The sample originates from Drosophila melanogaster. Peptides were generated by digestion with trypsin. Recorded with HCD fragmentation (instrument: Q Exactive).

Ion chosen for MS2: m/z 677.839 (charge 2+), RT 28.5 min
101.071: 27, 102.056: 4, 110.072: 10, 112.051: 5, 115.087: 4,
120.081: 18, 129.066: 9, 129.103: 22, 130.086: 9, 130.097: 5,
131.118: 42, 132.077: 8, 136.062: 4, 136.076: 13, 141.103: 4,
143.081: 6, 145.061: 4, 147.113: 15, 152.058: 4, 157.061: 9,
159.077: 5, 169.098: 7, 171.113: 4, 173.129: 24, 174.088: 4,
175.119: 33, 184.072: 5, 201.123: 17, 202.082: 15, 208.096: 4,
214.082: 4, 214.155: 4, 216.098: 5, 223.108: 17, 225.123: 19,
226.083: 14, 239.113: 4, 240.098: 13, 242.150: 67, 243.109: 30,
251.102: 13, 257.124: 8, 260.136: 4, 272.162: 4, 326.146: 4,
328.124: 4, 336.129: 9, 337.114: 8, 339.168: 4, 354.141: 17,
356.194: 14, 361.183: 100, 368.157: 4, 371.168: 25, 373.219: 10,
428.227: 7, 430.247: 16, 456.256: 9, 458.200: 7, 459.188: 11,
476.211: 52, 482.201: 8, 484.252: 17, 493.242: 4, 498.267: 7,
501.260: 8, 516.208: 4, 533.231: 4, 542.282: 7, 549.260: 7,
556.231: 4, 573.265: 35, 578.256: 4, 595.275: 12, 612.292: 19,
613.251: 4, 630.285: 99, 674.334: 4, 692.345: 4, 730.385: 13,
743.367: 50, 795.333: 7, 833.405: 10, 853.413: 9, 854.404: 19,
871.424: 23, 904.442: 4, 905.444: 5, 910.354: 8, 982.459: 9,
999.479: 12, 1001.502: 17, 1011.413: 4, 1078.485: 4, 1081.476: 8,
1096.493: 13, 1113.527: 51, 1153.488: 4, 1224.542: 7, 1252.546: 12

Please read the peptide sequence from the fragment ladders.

Given a precursor m/z of 677.839 and a charge of 2+, the neutral mass equals 1353.663 Da.

Reading the y ions from the C-terminus, with water plus a proton (19.018) as the start:
y1 175.119: +156.101 = R
y? 361.183: +186.064 = possibly W, or A + D, or E + G (order not shown)
y? 476.211: +115.028 = maybe D
y? 573.265: +97.054 = P
y? 630.285: +57.020 = G
y? 743.367: +113.082 = L/I
y? 871.424: +128.057 = Q
y? 999.479: +128.055 = Q
y? 1113.527: +114.048 = N
Last y ion to whole peptide (MH+): 241.14 = possibly L/I + Q (order not shown)

b ladder, starting at 1.007 for a proton, read from the N-terminus:
b2 242.150: +241.143 = possibly L/I + Q (order not shown)
b3 356.194: +114.044 = N
b4 484.252: +128.058 = Q

What the steps support is {241.143}NQQLGP{115.028}{186.064}R; they leave the rest open. Read L as L or I.

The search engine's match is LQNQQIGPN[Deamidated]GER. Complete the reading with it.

LQ accounts for the 241.143 gap (calc. 241.143).
N[Deamidated] accounts for the 115.028 gap (calc. 115.027).
GE accounts for the 186.064 gap (calc. 186.064).
Calculated mass 1353.664 Da; observed 1353.663 Da.

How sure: 0.98
Ion assignments: imm(Q) = 101.071; imm(E) = 102.056; int IG = 171.113; y1 = 175.119; a2 = 214.155; b2-NH3 = 225.123; b2 = 242.150; int QN = 243.109; int QQ = 257.124; b3-NH3 = 339.168; b3 = 356.194; y3 = 361.183; int QNQ = 371.168; a4 = 456.256; y4-H2O = 458.200; y4-NH3 = 459.188; y4 = 476.211; b4 = 484.252; y5-NH3 = 556.231; y5 = 573.265; y11-H2O++ = 612.292; y6-NH3 = 613.251; y6 = 630.285; y7 = 743.367; y8-H2O = 853.413; y8-NH3 = 854.404; y8 = 871.424; y9-NH3 = 982.459; y9 = 999.479; y10-NH3 = 1096.493; y10 = 1113.527